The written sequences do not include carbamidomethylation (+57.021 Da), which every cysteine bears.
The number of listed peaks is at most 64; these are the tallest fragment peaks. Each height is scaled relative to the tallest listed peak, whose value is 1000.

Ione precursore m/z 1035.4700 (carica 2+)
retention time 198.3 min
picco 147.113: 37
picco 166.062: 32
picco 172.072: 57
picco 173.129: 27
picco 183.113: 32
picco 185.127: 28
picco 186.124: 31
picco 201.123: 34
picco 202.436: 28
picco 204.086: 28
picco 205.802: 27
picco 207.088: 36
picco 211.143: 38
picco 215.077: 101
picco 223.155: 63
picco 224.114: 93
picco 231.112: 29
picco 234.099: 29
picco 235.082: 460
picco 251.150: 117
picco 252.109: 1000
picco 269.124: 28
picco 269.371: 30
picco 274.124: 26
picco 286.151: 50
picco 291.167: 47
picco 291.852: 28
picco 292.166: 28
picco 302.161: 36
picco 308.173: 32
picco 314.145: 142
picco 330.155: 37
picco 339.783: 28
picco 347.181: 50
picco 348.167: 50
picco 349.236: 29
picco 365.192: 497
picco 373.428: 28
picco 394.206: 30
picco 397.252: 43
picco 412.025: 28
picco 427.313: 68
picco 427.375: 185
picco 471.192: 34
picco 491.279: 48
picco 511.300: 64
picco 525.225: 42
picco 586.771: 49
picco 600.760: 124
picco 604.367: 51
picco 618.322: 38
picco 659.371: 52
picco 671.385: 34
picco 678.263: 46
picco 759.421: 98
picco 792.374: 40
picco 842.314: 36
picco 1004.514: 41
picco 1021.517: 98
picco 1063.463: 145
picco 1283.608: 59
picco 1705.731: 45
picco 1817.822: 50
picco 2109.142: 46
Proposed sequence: NHICNFFDFDTFGGHIK at M+1 (0.85)
Elemental formula: C95H129N25O26S; Theoretical neutral mass: 2067.9261 Da; Matched intensity: 57%; Cleavages seen: 9 of 16; Protein's organism: Homo sapiens; Residues whose order the peaks leave open: N1-H2, N5-F6, F7-D8, F9-D10, T11-F12, H15-I16
Interpreted peaks:
147.113  y(1)+ +K
397.252  y(3)+ +HI
511.300  y(5)+ +GG
759.421  y(7)+ +TF
1021.517  y(9)+ +FD
1283.608  y(11)+ +FD
1817.822  y(15)+
252.109  b(2)+ +NH
365.192  b(3)+ +I
525.225  b(4)+ +C
234.099  b(2)-H2O+
235.082  b(2)-NH3+
347.181  b(3)-H2O+
348.167  b(3)-NH3+
224.114  a(2)+
223.155  int(HI-CO)
251.150  int(HI)
274.124  int(IC)
308.173  int(GHI)

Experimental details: The origin of the sample is Homo sapiens. Conditions of this sample: material: eutopic endometrial stromal cells; method: SILAC spike-in standard, Q Exactive LC-MS/MS. The protein sample was treated with trypsin for digestion. Which fragmentation method? HCD.